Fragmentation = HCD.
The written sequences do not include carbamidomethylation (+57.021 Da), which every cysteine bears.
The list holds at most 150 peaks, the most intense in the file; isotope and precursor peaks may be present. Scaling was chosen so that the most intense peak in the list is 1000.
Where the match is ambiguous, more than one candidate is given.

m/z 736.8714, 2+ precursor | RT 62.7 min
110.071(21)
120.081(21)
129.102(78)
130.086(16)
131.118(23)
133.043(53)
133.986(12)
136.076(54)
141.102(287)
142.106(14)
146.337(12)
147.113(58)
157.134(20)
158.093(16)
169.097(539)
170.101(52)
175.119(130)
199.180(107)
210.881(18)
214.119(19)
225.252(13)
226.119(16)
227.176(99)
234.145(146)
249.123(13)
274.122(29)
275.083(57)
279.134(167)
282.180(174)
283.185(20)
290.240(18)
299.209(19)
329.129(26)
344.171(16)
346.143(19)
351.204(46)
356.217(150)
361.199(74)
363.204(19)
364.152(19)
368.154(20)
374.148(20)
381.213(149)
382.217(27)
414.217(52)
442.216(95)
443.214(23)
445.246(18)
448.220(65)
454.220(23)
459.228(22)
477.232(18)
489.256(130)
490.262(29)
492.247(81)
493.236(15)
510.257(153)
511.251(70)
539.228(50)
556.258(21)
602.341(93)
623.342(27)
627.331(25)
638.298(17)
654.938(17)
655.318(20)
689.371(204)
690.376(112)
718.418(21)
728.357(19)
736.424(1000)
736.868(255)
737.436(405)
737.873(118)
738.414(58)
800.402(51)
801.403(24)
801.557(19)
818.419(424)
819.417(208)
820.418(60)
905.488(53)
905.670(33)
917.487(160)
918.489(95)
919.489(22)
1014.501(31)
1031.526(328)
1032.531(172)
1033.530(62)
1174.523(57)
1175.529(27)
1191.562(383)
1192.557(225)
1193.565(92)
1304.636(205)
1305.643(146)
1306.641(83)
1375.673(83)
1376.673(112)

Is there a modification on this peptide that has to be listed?
No, nothing to report.

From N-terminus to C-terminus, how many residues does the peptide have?
It has 12 residues.

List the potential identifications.
PALCNVESIQWR
Posterior probability: 99%

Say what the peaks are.
Imm-C(cam): 133.043
a2+: 141.102
a2+ isotope: 142.106
y1-NH3+: 158.093
b2+: 169.097
b2+ isotope: 170.101
y1+: 175.119
int(NV): 214.119
int(LC): 274.122
int(CN): 275.083
b3+: 282.180
b3+ isotope: 283.185
y2-NH3+: 344.171
y2+: 361.199
int(CNV): 374.148
a4+: 414.217
b4+: 442.216
y3+: 489.256
y3+ isotope: 490.262
b5-NH3+: 539.228
b5+: 556.258
y4+: 602.341
a6+: 627.331
b6-NH3+: 638.298
b6+: 655.318
y5+: 689.371
y5+ isotope: 690.376
precursor-NH3++: 728.357
precursor++: 736.868
y6-H2O+: 800.402
y6-H2O+ isotope: 801.403
y6+: 818.419
y6+ isotope: 819.417
y6+ 2nd isotope: 820.418
y7+: 917.487
y7+ isotope: 918.489
y7+ 2nd isotope: 919.489
y8-NH3+: 1014.501
y8+: 1031.526
y8+ isotope: 1032.531
y8+ 2nd isotope: 1033.530
y9-NH3+: 1174.523
y9-NH3+ isotope: 1175.529
y9+: 1191.562
y9+ isotope: 1192.557
y9+ 2nd isotope: 1193.565
y10+: 1304.636
y10+ isotope: 1305.643
y10+ 2nd isotope: 1306.641
y11+: 1375.673
y11+ isotope: 1376.673

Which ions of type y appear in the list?
y1, y2, y3, y4, y5, y6, y7, y8, y9, y10 and y11.